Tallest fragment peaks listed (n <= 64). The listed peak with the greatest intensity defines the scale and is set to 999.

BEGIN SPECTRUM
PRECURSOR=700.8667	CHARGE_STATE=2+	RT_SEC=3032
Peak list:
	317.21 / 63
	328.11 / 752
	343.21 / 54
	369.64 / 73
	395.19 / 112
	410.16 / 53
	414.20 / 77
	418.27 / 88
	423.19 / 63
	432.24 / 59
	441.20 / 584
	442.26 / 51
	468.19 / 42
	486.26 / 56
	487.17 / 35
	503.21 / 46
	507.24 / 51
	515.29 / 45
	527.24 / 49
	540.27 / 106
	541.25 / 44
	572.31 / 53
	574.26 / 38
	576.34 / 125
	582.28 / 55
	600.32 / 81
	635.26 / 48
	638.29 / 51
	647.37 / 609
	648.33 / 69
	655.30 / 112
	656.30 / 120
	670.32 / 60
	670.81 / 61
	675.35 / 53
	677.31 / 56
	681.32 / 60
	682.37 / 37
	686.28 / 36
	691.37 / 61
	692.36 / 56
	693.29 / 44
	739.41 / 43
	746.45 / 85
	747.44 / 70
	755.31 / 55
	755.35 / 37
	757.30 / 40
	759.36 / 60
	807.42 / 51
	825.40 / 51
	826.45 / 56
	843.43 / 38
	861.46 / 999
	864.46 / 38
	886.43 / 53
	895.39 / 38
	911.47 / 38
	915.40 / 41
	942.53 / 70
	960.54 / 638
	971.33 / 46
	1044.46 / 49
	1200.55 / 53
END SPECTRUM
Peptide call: [Delta:H(2)C(2)]-EGDLVDVAGTTIGK
How sure: 0.90
Modified residues: an acetaldehyde adduct on the N-terminus | Precursor mass error: -0.4 ppm | Cleavages seen: 8 of 13 | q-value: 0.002
Labelled peaks: 317.21 -> y3 | 418.27 -> y4 | 576.34 -> y6 | 647.37 -> y7 | 746.45 -> y8 | 861.46 -> y9 | 960.54 -> y10 | 328.11 -> b3 | 441.20 -> b4 | 540.27 -> b5 | 655.30 -> b6 | 825.40 -> b8 | 942.53 -> y10-H2O | 423.19 -> b4-H2O | 692.36 -> p-NH3(2+)

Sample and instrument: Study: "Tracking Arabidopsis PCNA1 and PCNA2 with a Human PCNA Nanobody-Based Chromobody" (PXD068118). The biological source of the sample is Arabidopsis thaliana. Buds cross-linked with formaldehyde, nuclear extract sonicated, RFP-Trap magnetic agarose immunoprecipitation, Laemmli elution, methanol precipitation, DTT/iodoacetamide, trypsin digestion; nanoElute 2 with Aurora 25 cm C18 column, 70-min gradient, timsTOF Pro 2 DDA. Experimental condition: material: flower buds; treatment: pull-down with RFP-Trap; extract: formaldehyde cross-linked RFP-Trap immunoprecipitate. Digested with trypsin. Recorded on timsTOF Pro 2.